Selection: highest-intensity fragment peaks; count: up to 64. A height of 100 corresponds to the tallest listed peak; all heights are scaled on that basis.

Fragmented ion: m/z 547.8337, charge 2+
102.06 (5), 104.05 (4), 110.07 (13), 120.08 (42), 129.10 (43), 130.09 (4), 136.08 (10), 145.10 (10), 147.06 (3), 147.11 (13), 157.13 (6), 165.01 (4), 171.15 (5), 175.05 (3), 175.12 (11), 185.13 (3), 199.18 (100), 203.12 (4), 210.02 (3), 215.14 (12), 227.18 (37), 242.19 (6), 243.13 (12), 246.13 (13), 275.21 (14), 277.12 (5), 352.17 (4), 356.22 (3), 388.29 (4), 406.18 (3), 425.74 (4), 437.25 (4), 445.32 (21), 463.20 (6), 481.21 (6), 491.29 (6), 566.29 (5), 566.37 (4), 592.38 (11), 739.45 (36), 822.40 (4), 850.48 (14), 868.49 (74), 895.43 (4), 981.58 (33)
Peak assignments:
- y1, 147.11
- y2, 275.21
- y3, 388.29
- y4, 445.32
- y5, 592.38
- y6, 739.45
- y7, 868.49
- y8, 981.58
- y8^2, 491.29
- b2, 227.18
- b3, 356.22
- y1-H2O, 129.10
- y1-NH3, 130.09
- y7-H2O, 850.48
- y7-H2O^2, 425.74
- a2, 199.18
- int(LE-CO), 215.14
- int(LK), 242.19
- int(LE), 243.13
- int(EF), 277.12
- int(FFG), 352.17
- int(EFFG), 481.21
- E immonium, 102.06
- F immonium, 120.08
Suggested sequence: ILEFFGLKK
Confidence in the match: 99%
Formula: C55H87N11O12
Precursor mass error: -0.7 ppm
Bonds covered: 8 of 8
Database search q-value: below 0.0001
Order taken from the database: none

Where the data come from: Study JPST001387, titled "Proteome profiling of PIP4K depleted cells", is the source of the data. The origin of the sample is Homo sapiens. Conditions of this sample: strain: U2OS; material: cells. Peptides were produced with trypsin as the protease. Acquisition was done on Q Exactive.